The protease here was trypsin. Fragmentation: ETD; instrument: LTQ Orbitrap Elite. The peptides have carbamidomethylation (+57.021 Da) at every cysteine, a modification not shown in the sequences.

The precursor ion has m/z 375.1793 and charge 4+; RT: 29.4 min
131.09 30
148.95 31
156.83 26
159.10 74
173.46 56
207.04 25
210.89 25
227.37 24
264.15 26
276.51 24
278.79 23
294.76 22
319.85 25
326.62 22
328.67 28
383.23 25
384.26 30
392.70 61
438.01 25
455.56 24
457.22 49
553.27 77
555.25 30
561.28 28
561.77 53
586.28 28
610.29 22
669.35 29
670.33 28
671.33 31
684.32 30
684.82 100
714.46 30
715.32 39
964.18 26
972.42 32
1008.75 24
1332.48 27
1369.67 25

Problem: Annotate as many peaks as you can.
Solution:
- 684.82: c11²⁺
- 392.70: z6²⁺
- 457.22: z7²⁺
- 715.32: c6
- 972.42: c8
- 684.32: z11²⁺
- 555.25: c9²⁺
- 131.09: z1
- 586.28: c5
- 328.67: z5²⁺
- 264.15: z4²⁺

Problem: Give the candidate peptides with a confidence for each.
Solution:
- NEVPEEQEHMKK, probability 99%

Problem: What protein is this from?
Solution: 1-acyl-sn-glycerol-3-phosphate acyltransferase epsilon (Agpat5, Q9D1E8), residues 269 to 280.

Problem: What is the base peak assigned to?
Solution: Peak at m/z 684.82, assigned c11²⁺: the first 11 residues (NEVPEEQEHMK), charge 2+.

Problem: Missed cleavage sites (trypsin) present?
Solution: Uncut after K11; total 1.

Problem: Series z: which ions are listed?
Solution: z1, z4, z5, z6, z7 and z11.